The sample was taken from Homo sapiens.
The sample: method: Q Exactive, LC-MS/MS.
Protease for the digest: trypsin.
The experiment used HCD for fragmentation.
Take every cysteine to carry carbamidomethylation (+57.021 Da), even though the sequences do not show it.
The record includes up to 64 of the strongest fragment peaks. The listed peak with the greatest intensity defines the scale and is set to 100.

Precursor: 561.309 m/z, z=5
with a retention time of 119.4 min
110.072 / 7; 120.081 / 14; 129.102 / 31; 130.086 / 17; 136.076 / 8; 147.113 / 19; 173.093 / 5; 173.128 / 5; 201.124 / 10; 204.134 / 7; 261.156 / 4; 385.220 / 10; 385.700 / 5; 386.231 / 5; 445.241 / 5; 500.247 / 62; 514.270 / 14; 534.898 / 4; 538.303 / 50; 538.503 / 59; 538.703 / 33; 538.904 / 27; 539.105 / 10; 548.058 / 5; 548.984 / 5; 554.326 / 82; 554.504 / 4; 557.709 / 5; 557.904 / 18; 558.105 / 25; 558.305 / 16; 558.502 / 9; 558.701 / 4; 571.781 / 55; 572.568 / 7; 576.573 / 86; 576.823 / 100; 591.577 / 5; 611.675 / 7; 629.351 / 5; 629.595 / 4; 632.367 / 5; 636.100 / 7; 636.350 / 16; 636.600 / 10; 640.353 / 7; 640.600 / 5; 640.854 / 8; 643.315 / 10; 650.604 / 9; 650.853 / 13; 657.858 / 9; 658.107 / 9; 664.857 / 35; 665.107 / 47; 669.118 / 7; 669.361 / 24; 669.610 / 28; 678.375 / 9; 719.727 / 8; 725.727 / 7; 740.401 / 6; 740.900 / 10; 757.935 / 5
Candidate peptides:
* DLRDNRSIGDLGARHLLERVAPSGGK, good
Bond coverage: 13 of 25
From protein: Methylthioribose-1-phosphate isomerase (MRI1, Q9BV20)
Location: 136-161
Taxon: Homo sapiens
Measured neutral mass: 2801.509 Da
What each peak is: {"110.072": "imm H", "129.102": "y1-H2O+", "130.086": "y1-NH3+", "147.113": "y1+", "201.124": "a2+", "204.134": "y2+", "261.156": "y3+", "385.220": "b3+", "385.700": "b6++", "386.231": "y8++", "445.241": "y5+", "500.247": "b4+", "514.270": "b9++", "538.303": "y25^5", "538.503": "y25^5 iso1", "538.703": "y25^5 iso2", "538.904": "y25^5 iso3", "554.326": "y16+++", "557.709": "prec-H2O^5", "557.904": "prec-NH3^5", "558.105": "prec-NH3^5 iso1", "558.305": "prec-NH3^5 iso2", "558.502": "prec-NH3^5 iso3", "571.781": "b10++", "611.675": "y18+++", "632.367": "y12++", "678.375": "y20+++"}